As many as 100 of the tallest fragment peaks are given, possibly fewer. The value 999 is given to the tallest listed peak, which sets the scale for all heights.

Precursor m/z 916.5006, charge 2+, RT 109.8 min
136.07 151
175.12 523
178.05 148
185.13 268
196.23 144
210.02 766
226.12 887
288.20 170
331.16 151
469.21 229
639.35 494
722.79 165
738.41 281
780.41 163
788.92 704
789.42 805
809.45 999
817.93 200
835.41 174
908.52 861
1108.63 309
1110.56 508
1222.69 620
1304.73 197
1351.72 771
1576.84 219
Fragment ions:
175.12  y(1) +R
639.35  y(5)
738.41  y(6) +V
809.45  y(7) +A
908.52  y(8) +V
1108.63  y(10) +SL
1222.69  y(11) +N
1351.72  y(12) +E
1576.84  y(14) +PQ
788.92  y(14)(2+)
185.13  b(2) +LA
780.41  y(14)-NH3(2+)
226.12  PQ internal
469.21  PQEN internal
136.07  imm(Y)
789.42  y(14)(2+)+i
Possible identities:
1. LAAPQENSLVAVYSITR | 0.99
Chemical formula: C81H134N22O26; Theoretical neutral mass: 1830.9840 Da; Precursor mass error: +1.5 ppm; Bond coverage: 10 of 16; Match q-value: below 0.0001; Source protein: Uncharacterized protein PA1624 (PA1624, Q9I398); Organism: Pseudomonas aeruginosa; Measured neutral mass: 1830.987 Da; Order not fixed by the main ion series: L1-A2, P4-Q5, S8-L9, Y13-T16

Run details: The sample originates from Pseudomonas aeruginosa PAO1. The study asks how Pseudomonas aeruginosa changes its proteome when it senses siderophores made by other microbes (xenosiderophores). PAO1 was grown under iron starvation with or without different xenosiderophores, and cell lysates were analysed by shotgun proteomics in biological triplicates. Sample conditions: strain: PAO1; material: cell lysate; medium: iron-starvation medium. Proteolysis: trypsin. Instrument | Q Exactive.